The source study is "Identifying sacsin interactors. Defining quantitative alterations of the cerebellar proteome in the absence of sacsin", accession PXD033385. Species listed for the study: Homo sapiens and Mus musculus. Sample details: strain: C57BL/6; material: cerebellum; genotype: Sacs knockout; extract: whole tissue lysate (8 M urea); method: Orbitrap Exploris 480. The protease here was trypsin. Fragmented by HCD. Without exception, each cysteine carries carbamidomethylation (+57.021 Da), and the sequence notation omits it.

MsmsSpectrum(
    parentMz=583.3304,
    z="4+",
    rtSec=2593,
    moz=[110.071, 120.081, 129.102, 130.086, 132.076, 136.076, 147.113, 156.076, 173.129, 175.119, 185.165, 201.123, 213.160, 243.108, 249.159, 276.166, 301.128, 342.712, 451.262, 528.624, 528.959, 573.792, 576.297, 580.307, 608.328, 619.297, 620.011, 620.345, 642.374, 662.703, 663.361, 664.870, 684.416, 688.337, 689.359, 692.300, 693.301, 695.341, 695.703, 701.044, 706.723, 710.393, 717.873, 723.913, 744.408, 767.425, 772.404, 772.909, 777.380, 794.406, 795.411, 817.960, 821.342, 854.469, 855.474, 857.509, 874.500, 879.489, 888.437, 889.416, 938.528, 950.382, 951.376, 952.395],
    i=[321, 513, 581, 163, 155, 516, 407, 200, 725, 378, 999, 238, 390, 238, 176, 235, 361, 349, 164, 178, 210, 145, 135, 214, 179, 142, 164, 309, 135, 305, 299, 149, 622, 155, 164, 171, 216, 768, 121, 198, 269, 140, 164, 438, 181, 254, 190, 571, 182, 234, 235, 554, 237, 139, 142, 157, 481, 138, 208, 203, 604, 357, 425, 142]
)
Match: VLNQQLTNHIRDTLPGLRNK
How sure: fairly confident, 90%
Competing matches: none close
Mods: none | Formula: C100H172N34O30 | Error: -2.3 ppm | Explained intensity: 31% | Cleavages seen: 6 of 19 | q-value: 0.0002 | Order taken from the database: V1-L2, N3-Q4, T7-L14, P15-N19
Fragment ions:
110.071  imm(H)
129.102  y1-H2O+
130.086  y1-NH3+
147.113  y1+
185.165  a2+
213.160  b2+
342.712  y6++
684.416  y6+
706.723  y18+++
817.960  y14++
874.500  y15++
938.528  y16++